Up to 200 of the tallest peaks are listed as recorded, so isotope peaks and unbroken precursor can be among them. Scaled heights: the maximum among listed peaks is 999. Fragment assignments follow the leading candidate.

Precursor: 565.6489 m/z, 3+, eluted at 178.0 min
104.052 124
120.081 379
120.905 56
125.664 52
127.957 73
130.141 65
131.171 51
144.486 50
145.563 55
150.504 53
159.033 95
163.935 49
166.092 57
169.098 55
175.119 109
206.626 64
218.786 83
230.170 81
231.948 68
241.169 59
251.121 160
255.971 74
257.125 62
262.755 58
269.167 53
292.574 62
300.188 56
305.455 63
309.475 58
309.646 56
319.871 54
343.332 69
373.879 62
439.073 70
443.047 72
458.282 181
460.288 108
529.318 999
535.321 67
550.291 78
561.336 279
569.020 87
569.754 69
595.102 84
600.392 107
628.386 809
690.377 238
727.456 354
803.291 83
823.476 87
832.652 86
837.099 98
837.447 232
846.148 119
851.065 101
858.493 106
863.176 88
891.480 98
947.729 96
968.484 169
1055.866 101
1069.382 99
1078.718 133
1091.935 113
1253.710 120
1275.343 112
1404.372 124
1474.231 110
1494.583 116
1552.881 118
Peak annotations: 175.119 y1 +R, 460.288 y4 +ATL, 561.336 y5 +T, 690.377 y6 +E, 837.447 y7 +F, 968.484 y8 +M, 458.282 b2 +(+229.16)-DL, 529.318 b3 +A, 628.386 b4 +V, 727.456 b5 +V, 858.493 b6 +M, 600.392 a4, 104.052 immonium M, 120.081 immonium F, 230.170 cleaved tag, 130.141 reporter
Candidates:
1. (+229.16)-DLAVVMFETATLR (99%)
Molecular formula: C73[13C]4H128N17[15N]O22S | Calculated monoisotopic mass: 1693.9276 Da | Precursor error: -1.6 ppm | Explained intensity: 50% | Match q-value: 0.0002 | Observed mass: 1693.925 Da | Order taken from the database: D1-L2, A10-L12

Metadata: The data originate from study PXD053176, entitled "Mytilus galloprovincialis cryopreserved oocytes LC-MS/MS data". The sample material stems from Mytilus galloprovincialis. Digestion: trypsin. Instrument of acquisition: LTQ Orbitrap Elite.